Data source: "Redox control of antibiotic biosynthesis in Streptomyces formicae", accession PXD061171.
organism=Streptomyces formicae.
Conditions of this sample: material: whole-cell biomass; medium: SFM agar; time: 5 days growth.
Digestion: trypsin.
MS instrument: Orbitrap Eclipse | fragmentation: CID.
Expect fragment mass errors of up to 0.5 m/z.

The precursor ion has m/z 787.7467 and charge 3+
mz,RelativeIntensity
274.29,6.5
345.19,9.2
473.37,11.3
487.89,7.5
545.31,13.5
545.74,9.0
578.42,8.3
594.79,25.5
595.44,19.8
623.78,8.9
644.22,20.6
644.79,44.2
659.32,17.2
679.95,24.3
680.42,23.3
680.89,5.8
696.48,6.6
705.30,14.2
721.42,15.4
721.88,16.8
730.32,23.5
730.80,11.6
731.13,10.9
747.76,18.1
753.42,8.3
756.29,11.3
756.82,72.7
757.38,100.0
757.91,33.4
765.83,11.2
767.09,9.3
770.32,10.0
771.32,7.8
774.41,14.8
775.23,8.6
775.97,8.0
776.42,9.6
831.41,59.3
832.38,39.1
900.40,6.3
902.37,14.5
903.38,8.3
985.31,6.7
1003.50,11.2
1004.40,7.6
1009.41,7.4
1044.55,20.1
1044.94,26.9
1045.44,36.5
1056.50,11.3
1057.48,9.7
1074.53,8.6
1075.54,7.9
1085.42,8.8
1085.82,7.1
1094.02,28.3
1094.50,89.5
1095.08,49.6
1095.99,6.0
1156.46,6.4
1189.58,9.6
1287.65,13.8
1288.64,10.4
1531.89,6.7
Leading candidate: [TMTpro]-DLAEAGLDVVATAGDGEQAVR
Chance of being right: 0.90
PTMs: a TMTpro tag on the N-terminus | Formula: C93[13C]7H166N26[15N]2O37 | Error: +1.6 ppm | Intensity explained: 50% | Cleavages seen: 11 of 20 | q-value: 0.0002 | Observed mass: 2360.218 Da | Residues the ladder does not order: D1-L7, D8-V10, G16-E17
Explained peaks: 274.29 [y2+], 345.19 [y3+], 473.37 [y4+], 659.32 [y6+], 774.41 [y7+], 831.41 [y8+], 902.37 [y9+], 1003.50 [y10+], 1074.53 [y11+], 487.89 [b7++], 1287.65 [b10+], 644.79 [b10++], 679.95 [b11++], 730.32 [b12++], 765.83 [b13++], 1009.41 [b18++], 1044.94 [b19++], 1094.50 [b20++], 756.29 [y7-H2O+], 1156.46 [y12-NH3+], 578.42 [y12-H2O++], 721.42 [b12-H2O++], 756.82 [b13-H2O++], 776.42 [a5+], 775.23 [y7+ isotope], 832.38 [y8+ isotope], 903.38 [y9+ isotope], 1004.40 [y10+ isotope], 1288.64 [b10+ isotope]